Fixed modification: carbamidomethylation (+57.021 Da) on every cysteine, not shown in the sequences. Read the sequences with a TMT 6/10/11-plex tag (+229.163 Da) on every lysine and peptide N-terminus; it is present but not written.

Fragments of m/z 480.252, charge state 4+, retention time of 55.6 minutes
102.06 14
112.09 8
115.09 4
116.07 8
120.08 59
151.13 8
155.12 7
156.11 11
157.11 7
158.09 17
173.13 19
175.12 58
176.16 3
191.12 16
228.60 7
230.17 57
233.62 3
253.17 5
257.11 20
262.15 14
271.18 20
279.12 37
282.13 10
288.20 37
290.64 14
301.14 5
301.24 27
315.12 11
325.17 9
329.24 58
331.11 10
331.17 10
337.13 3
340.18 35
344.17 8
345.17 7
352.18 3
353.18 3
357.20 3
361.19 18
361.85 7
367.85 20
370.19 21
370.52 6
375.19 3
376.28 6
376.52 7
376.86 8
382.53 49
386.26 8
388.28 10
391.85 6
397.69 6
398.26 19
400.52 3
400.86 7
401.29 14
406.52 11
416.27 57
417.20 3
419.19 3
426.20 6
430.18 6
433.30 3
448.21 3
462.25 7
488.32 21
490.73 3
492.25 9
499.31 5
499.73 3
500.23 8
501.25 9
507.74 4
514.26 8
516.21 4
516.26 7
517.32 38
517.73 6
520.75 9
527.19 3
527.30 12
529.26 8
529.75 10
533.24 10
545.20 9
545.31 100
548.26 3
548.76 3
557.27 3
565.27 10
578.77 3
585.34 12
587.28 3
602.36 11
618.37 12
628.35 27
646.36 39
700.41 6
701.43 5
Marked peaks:
  102.06 imm E
  112.09 imm R-NH3
  120.08 imm F
  157.11 y1-H2O
  158.09 y1-NH3
  175.12 y1
  230.17 intact tag
  271.18 y2-NH3
  288.20 y2
  301.24 a1
  329.24 b1
  344.17 y12(4+)
  388.28 a2
  398.26 b2-H2O
  401.29 y3
  416.27 b2
  417.20 int SETV
  419.19 y7-NH3(2+)
  488.32 y4
  517.32 a3
  527.30 b3-H2O
  545.31 b3
  578.77 y10-NH3(2+)
  585.34 y5-NH3
  587.28 y10(2+)
  602.36 y5
  618.37 a4
  628.35 b4-H2O
  646.36 b4
  701.43 y6
Sequences that fit:
  VSETVAFTDVNSILR with a calcium ion in place of two protons (+37.947 Da) (unlocalised) (90%)
Protein: Bifunctional glutamate/proline--tRNA ligase (Eprs1, Q8CGC7); Location: 42-56; Taxon: Mus musculus

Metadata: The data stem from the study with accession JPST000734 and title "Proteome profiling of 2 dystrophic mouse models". Sample organism: Mus musculus. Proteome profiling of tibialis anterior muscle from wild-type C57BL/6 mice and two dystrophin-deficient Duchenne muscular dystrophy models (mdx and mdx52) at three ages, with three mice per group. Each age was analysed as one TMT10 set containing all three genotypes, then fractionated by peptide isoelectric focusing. Recorded for this sample: strain: C57BL/6 background; material: tibialis anterior muscle; health: mixed: healthy and Duchenne muscular dystrophy models; time: 80 weeks of age; multiplexed genotypes: wild type, mdx, mdx52 (3 mice each); fraction: IEF fraction 33. Proteins were digested with trypsin. Measured on Q Exactive (HCD).